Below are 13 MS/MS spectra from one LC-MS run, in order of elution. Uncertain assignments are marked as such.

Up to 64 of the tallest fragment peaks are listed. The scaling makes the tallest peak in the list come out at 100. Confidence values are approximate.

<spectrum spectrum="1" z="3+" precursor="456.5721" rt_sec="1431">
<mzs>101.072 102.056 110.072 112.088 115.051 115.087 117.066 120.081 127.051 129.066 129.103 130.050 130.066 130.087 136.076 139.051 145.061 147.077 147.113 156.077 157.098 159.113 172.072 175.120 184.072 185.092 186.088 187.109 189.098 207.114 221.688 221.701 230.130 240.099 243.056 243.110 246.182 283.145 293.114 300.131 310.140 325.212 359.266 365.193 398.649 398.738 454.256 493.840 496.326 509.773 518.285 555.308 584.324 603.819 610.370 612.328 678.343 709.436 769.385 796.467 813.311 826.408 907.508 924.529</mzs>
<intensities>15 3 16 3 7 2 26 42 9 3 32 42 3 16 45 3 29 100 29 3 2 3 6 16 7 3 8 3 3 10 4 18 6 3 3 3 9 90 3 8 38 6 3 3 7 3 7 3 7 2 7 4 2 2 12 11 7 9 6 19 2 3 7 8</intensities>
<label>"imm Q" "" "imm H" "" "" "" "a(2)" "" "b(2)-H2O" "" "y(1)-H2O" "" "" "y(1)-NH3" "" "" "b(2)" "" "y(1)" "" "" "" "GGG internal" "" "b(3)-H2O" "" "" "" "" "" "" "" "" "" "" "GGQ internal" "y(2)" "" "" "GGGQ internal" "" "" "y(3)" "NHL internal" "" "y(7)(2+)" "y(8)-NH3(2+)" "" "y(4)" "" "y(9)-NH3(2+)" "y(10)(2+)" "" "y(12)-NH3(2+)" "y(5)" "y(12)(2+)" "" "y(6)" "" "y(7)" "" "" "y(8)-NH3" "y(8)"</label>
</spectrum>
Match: GSGGGQQSVNHLVK [very high, 99%]
Bonds covered: 10 of 13

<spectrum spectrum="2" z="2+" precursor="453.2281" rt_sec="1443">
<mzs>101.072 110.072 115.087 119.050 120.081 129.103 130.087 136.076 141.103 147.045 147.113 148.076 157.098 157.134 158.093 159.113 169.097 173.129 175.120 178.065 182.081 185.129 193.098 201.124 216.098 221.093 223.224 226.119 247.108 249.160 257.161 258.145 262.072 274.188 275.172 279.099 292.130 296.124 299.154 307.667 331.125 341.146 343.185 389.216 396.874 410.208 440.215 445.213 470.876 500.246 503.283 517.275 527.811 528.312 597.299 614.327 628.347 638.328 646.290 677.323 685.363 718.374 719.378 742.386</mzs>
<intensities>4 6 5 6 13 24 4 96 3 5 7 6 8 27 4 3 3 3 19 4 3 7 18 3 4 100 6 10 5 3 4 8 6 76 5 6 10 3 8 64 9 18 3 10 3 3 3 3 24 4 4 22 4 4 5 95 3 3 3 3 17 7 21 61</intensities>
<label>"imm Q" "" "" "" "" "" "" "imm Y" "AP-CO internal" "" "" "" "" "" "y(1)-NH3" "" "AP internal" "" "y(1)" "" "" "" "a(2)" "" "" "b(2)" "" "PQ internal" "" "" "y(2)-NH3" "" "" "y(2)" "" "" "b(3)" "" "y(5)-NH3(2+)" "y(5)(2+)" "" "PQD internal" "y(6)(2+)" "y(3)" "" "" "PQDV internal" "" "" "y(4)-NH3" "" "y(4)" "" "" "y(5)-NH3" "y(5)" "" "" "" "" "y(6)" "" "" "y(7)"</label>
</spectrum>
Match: YGAPQDVR [very high, 99%]
Bonds covered: 7 of 7

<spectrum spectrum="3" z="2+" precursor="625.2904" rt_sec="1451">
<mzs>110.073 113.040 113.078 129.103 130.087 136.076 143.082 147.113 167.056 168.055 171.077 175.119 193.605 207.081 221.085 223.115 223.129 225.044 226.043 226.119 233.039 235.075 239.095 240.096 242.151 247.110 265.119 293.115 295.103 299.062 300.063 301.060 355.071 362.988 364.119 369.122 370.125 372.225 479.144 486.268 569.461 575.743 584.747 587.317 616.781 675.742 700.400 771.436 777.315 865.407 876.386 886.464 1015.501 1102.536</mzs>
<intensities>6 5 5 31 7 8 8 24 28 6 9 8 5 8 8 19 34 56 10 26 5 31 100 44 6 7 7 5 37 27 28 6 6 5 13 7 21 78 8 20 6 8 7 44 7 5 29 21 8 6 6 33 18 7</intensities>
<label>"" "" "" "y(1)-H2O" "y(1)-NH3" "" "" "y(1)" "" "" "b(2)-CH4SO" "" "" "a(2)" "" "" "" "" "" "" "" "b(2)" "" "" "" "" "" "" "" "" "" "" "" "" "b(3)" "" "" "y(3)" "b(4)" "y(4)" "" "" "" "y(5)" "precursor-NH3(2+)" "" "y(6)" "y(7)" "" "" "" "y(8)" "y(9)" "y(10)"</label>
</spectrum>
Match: M(+15.99)SEDALTNPQK [very high, 99%]
Bonds covered: 9 of 10

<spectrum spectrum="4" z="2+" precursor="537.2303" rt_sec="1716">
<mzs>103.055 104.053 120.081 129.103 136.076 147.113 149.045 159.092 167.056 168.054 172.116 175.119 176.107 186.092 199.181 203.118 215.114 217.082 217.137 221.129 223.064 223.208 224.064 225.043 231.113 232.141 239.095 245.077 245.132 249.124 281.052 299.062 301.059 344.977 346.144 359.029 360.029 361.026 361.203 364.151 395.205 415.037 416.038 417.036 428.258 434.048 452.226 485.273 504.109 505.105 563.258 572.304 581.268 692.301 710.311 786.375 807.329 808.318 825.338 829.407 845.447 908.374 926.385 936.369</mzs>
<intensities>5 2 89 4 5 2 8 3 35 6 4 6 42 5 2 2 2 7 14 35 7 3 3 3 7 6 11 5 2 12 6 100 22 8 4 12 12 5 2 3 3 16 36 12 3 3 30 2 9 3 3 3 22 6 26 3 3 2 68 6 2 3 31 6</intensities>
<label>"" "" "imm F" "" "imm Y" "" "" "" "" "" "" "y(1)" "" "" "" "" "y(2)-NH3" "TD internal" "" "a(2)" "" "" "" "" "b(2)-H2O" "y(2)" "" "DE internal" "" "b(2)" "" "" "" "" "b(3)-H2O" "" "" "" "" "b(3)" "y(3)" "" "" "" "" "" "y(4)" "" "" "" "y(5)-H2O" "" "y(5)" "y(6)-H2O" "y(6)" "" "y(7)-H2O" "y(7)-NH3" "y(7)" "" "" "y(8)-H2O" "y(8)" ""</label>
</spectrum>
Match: FTDEEGYGR [very high, 99%]
Bonds covered: 8 of 8

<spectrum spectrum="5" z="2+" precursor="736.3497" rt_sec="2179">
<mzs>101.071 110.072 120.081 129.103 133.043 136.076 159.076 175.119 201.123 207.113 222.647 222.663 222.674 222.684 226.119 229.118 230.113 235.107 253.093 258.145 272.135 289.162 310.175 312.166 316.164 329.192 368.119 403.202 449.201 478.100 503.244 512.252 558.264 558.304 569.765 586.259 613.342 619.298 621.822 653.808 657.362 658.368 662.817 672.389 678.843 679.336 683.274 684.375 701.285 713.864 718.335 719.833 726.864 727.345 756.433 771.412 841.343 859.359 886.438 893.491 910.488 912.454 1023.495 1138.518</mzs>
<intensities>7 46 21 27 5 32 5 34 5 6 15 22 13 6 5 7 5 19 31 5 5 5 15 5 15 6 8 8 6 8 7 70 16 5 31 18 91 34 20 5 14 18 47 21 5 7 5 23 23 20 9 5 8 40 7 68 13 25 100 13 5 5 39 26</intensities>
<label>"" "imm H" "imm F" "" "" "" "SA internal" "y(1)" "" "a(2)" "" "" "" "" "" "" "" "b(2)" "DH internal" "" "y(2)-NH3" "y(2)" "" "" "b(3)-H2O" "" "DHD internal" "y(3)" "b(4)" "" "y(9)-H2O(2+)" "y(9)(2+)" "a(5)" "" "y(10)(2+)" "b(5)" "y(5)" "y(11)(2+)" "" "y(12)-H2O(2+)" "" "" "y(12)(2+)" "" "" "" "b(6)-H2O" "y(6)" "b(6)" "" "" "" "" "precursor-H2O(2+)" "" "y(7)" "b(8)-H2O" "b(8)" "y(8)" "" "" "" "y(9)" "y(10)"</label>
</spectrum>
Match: FSVDHDSAPLNNR [very high, 99%]
Bonds covered: 11 of 12
Likely interfering peptide: LDYGQHVVAGTPGR (2+, m/z 735.38): b(2) 229.118, y(3) 329.192, y(8) 756.433, y(9) 893.491, b(8) 912.454

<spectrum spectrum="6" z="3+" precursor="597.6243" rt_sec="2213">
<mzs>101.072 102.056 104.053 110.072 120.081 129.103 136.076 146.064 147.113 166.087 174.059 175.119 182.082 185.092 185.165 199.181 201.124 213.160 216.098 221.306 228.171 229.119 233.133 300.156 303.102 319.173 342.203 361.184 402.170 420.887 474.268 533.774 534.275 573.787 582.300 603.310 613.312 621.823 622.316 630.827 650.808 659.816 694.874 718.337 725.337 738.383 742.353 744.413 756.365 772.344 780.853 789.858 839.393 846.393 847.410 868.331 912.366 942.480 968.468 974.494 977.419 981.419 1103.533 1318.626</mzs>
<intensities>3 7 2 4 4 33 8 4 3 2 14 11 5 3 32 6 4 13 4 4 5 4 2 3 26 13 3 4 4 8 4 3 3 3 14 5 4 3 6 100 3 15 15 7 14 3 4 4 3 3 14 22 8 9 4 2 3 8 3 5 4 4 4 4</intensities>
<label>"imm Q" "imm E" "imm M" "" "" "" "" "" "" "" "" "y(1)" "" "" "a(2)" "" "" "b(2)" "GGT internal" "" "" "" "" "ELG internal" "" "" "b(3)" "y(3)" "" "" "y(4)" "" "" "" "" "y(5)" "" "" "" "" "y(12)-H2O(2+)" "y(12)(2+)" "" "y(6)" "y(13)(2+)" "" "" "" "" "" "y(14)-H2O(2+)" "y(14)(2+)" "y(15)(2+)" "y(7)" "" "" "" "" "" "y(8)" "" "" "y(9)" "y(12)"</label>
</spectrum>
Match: IVEMGGTEKQDELGER [very high, 99%]
Bonds covered: 12 of 15

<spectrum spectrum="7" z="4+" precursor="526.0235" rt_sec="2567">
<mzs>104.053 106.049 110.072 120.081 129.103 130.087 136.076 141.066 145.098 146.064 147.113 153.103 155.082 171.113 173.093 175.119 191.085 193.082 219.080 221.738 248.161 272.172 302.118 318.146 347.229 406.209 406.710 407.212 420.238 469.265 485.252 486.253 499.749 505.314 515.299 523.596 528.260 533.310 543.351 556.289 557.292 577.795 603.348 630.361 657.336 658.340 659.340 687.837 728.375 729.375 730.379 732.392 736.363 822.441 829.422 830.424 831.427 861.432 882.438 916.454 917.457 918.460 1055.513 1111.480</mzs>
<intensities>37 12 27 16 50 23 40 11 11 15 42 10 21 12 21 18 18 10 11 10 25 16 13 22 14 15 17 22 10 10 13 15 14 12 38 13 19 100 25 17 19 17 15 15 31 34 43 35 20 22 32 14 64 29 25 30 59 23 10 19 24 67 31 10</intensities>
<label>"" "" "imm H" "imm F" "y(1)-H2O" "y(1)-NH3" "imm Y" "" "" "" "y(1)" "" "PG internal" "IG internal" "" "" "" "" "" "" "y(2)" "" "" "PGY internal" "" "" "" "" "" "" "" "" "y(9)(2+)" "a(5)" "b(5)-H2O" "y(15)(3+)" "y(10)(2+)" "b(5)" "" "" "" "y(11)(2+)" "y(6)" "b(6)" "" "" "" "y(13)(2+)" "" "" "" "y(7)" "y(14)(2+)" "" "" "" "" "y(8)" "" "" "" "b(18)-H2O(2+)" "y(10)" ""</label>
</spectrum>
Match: KFIGSPPGYVGHEEGGQLTK [very high, 99%]
Bonds covered: 11 of 19

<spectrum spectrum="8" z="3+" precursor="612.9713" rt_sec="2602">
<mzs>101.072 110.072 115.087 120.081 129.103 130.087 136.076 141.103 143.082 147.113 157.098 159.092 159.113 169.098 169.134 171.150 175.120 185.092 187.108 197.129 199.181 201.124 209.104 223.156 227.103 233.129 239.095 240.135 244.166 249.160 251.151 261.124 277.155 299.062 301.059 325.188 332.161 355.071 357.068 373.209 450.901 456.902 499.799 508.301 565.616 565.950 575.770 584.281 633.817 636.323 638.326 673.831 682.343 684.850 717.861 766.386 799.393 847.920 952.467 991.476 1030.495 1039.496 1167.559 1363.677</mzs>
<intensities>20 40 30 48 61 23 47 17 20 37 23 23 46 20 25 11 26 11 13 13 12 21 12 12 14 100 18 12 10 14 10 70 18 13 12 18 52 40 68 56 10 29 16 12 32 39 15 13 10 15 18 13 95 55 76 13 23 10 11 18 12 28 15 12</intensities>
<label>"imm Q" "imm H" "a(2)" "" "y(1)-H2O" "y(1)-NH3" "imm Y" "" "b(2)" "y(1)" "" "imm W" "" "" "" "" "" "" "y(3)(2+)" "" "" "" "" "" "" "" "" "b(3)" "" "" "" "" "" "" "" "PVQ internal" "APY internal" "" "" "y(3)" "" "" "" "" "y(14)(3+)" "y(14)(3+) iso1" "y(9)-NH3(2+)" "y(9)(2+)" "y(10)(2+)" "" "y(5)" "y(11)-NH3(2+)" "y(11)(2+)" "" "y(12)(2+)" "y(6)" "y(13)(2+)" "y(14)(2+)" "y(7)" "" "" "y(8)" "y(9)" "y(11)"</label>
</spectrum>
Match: AAPYAPVQSWQHQPEK [very high, 99%]
Bonds covered: 12 of 15

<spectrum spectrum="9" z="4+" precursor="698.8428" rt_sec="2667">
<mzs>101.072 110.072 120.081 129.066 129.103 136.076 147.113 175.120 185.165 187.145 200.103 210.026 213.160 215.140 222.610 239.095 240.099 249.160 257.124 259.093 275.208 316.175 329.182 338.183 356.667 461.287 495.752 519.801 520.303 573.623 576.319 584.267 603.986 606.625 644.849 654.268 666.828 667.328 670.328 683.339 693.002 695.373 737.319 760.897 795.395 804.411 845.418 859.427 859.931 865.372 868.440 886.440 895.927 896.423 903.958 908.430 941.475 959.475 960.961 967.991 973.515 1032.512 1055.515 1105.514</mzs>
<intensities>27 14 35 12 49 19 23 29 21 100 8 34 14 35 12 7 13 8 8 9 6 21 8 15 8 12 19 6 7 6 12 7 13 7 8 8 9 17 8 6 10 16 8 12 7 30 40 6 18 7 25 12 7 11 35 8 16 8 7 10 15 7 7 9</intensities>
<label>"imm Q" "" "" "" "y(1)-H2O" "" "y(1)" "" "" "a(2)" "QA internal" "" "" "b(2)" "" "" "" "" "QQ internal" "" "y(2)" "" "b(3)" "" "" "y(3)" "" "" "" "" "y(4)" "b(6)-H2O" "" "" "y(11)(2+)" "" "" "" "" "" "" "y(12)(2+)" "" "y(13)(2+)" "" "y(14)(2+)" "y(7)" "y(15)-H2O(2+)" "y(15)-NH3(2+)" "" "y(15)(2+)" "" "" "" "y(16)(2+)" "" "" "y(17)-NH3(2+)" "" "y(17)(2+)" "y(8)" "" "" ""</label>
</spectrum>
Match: TINN(+0.98)GTQQQAQSMTTTIKPGDDWKK [moderate, 80%] / TINNGTQQ(+0.98)QAQSMTTTIKPGDDWKK [very low, 15%]

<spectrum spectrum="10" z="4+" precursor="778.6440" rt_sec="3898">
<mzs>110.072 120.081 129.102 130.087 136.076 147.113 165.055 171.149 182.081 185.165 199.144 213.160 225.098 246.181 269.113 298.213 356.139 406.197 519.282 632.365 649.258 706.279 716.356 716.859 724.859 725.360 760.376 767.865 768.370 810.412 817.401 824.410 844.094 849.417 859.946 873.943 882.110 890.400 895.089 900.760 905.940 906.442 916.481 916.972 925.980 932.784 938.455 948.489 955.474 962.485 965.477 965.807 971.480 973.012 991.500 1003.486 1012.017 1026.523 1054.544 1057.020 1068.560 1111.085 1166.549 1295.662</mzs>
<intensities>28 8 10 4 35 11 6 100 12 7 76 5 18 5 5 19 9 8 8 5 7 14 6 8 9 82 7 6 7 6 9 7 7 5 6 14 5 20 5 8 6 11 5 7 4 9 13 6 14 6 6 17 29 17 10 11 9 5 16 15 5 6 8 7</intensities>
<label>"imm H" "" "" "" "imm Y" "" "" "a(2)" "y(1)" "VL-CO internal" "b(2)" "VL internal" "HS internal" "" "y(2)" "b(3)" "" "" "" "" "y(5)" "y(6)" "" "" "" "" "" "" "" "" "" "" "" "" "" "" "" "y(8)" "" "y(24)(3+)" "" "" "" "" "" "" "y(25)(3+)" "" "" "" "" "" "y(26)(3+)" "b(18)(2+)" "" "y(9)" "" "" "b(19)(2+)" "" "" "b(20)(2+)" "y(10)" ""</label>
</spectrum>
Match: VVVLESRPTENPTAHSNLYILAGHENSY with an M+1 precursor [high, 90%]
Bonds covered: 10 of 27

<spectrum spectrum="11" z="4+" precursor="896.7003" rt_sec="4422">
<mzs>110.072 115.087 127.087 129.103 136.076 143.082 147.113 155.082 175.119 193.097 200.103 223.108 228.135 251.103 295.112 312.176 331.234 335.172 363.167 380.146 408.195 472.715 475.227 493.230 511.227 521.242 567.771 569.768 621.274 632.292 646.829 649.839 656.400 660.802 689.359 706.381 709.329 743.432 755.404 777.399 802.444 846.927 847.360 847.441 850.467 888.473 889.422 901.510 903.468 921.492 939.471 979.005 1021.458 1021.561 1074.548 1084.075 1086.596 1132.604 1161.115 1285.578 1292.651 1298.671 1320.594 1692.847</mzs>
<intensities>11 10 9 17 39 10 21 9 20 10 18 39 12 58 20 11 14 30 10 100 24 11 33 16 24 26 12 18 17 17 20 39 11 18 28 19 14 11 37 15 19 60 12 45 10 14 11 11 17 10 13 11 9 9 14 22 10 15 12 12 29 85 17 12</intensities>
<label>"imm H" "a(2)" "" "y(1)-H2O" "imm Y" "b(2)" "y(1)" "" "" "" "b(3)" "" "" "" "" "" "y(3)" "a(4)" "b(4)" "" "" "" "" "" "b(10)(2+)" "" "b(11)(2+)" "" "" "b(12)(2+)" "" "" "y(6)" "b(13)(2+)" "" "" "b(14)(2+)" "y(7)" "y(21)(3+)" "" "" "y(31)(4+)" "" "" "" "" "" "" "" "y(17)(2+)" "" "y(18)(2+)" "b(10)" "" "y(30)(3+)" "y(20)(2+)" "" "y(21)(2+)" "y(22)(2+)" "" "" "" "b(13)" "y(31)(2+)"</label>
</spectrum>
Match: AAGYPHATHDLEGPPLDAYSIQGQHTISPLDLAK [high, 90%]
Bonds covered: 14 of 33

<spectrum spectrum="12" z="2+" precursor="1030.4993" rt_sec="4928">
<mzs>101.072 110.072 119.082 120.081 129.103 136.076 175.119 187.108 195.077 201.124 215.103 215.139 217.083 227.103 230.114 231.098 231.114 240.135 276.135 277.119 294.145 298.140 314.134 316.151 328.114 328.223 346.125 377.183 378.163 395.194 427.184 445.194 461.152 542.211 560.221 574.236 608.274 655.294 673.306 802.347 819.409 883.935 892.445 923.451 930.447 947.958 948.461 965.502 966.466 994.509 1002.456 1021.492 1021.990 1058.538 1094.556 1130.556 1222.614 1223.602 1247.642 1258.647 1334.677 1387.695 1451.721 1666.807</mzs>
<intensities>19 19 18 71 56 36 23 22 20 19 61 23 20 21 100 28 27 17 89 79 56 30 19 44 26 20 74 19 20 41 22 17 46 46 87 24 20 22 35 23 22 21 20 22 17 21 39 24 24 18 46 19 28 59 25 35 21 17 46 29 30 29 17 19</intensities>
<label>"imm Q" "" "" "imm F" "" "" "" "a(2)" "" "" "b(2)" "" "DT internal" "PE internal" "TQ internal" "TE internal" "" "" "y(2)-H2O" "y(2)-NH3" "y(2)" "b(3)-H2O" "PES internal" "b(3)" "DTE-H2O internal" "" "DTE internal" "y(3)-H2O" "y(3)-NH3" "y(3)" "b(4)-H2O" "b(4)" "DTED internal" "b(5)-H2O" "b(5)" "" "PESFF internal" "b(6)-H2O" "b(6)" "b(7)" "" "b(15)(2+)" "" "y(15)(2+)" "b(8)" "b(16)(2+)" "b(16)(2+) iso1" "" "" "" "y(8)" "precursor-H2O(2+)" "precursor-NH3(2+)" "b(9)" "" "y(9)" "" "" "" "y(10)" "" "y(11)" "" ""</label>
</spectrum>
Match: VDTEDIEKKPESFFTQF [very high, 99%]
Bonds covered: 11 of 16

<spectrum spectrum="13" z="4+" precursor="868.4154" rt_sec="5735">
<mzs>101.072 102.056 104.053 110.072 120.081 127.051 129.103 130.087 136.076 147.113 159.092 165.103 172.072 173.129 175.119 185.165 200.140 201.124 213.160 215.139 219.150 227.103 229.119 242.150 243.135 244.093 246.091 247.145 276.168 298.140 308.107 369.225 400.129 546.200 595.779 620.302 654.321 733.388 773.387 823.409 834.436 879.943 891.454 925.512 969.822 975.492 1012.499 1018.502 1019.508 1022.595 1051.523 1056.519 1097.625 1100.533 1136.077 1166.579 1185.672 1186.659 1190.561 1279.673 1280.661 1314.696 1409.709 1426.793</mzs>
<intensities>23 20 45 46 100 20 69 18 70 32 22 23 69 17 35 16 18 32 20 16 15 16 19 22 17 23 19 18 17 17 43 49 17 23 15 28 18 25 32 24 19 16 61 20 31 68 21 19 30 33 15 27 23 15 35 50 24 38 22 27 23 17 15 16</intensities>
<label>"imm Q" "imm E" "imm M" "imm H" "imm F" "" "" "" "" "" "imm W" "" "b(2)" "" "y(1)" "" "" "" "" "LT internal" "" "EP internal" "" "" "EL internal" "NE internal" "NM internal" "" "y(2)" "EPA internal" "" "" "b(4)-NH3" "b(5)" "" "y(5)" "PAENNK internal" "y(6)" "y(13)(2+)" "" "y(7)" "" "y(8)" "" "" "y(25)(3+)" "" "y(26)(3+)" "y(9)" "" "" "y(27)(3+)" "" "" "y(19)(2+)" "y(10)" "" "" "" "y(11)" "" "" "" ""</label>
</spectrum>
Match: GNMNEPAENNKPELTWVHEIFQGTLTNETR with an M+1 precursor [moderate, 70%] / GNMNEPAEN(+0.98)NKPELTWVHEIFQGTLTNETR [very low, 10%] / GNMNEPAENN(+0.98)KPELTWVHEIFQGTLTNETR [very low, 5%]

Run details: Sample source (organism): Homo sapiens. The sample: material: bladder tissue; method: LC-MS/MS, Q Exactive HF. Fragmentation = HCD.